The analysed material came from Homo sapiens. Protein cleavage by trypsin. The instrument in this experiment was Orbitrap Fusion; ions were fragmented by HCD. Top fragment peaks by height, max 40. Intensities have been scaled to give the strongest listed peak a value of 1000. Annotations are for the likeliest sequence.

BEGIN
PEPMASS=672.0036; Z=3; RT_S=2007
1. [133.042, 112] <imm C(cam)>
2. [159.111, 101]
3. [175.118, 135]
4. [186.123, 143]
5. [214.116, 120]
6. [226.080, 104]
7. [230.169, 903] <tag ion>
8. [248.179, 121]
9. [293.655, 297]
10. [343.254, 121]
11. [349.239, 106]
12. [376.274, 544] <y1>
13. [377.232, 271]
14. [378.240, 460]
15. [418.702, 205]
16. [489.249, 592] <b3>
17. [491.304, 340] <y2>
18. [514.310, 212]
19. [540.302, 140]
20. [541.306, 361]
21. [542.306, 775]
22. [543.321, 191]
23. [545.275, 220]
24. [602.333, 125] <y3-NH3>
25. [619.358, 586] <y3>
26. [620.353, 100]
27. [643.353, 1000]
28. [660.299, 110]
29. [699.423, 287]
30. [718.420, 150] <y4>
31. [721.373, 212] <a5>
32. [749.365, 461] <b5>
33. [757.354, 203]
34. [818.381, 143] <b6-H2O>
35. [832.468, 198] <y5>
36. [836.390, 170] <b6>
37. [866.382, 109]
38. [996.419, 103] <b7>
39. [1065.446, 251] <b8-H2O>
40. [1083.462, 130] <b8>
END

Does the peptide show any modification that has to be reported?
Yes, the peptide is modified: a TMT 6/10/11-plex tag on the N-terminus, carbamidomethylation on C7 and a TMT 6/10/11-plex tag on K14.

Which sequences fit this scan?
(tmt)-DSGPYSC(cam)SVNVQDK(tmt)
Confidence: almost certain, 99%
Next best: none

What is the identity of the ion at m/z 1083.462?
m/z 1083.462 represents b8, namely the first 8 residues (DSGPYSCS), charge 1+.